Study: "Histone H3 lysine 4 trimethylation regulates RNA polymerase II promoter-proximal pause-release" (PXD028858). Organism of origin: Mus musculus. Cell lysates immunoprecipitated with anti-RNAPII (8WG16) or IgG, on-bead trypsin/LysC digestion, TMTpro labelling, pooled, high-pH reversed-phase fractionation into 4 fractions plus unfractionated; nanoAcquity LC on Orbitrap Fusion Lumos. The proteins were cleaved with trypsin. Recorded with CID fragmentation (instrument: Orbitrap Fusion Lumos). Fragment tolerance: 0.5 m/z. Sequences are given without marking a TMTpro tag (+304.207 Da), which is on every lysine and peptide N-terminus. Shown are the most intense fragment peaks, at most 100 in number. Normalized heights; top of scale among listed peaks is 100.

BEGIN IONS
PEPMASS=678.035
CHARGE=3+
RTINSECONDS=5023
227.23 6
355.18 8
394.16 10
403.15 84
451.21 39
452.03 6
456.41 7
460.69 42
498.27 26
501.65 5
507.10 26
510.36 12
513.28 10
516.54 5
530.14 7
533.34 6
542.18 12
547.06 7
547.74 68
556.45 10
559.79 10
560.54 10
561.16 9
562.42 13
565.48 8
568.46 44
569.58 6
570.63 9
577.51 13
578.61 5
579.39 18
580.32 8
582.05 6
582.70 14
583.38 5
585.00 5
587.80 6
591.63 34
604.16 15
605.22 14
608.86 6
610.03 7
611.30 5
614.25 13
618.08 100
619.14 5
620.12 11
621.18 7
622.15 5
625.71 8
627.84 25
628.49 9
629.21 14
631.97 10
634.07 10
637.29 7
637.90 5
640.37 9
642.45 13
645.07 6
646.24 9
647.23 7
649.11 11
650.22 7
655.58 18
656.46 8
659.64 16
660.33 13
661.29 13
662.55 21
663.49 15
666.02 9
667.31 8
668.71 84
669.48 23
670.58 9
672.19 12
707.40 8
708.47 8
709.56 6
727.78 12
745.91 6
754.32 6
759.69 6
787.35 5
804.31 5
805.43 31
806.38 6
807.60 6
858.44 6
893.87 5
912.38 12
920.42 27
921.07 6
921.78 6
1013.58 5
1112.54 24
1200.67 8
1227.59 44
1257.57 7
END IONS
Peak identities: 451.21 y1; 579.39 y2; 805.43 y4; 403.15 y4^2+; 920.42 y5; 460.69 y5^2+; 510.36 y6^2+; 912.38 b5; 1013.58 b6; 507.10 b6^2+; 1112.54 b7; 1227.59 b8; 614.25 b8^2+; 727.78 b10^2+; 498.27 b6-18^2+; 547.74 b7-18^2+; 672.19 parent-18^3+; 452.03 y1 M+1; 580.32 y2 M+1; 806.38 y4 M+1
Peptide: VVM(ox)DFTVDPEQK
Reliability: 99%
Modified residues: oxidation on M3 | Molecular formula: C78[13C]14H148N16[15N]4O28S | Monoisotopic mass: 2031.0844 Da | Intensity explained: 35% | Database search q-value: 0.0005 | Taxon: Mus musculus | Neutral mass: 2031.083 Da